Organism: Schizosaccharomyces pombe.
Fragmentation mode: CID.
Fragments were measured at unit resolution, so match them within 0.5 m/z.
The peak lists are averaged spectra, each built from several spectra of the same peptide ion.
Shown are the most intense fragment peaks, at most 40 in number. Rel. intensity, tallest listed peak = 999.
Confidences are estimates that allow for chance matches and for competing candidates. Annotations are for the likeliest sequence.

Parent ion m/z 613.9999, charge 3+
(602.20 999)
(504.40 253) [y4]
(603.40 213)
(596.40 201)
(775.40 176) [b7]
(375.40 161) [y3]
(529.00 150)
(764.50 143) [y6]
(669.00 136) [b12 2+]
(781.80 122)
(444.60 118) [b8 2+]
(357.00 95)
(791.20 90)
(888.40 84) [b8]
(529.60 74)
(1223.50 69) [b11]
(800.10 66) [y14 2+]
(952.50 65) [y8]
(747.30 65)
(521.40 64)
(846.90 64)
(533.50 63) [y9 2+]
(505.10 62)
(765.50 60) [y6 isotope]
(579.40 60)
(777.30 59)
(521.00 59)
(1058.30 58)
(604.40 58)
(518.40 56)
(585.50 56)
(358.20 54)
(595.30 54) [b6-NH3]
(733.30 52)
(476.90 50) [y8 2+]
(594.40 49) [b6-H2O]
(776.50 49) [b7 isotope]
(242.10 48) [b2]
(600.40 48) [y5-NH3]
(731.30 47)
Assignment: IQSGLLYLSTFLENNK
How sure: fairly high, 90%
Modified residues: none | Chemical formula: C84H134N20O26 | Intensity explained: 38% | Protein's organism: Schizosaccharomyces pombe